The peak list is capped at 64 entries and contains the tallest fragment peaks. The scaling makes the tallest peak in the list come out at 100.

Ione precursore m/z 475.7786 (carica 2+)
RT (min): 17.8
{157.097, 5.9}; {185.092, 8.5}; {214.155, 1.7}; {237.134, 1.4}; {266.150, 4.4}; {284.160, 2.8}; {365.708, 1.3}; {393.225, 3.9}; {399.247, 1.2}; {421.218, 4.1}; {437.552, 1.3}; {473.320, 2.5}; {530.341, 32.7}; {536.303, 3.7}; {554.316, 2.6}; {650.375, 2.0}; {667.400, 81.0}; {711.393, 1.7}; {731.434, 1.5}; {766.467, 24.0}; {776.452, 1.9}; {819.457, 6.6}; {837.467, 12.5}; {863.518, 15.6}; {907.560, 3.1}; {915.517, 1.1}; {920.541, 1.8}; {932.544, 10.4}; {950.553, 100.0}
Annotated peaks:
473.32	y(4)+
530.34	y(5)+
667.40	y(6)+
766.47	y(7)+
863.52	y(8)+
185.09	b(2)+
284.16	b(3)+
421.22	b(4)+
819.46	b(8)+
650.38	y(6)-NH3+
266.15	b(3)-H2O+
157.10	a(2)+
393.23	a(4)+
950.55	precursor+
237.13	int. VH
399.25	int. GGRK
First choice: SPVHGGRKL
Confidence: almost certain
Lower-ranked matches: none
Elemental formula: C41H71N15O11
Calculated monoisotopic mass: 949.5457 Da
Share of listed intensity explained: 87%
Cleavages seen: 6 of 8
Precursor neutral mass: 949.543 Da

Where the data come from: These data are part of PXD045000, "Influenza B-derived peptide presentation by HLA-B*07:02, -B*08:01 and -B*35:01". The sample comes from Homo sapiens. Sample conditions: strain: C1R.B*07:02; material: B-lymphoblastoid cells; genotype: transfected with HLA-B*07:02; treatment: uninfected; extract: HLA class I peptides immunopurified with W6/32 antibody; fraction: pool 6. No enzymatic digestion preceded the measurement of these peptides. The mass spectrometer was Q Exactive.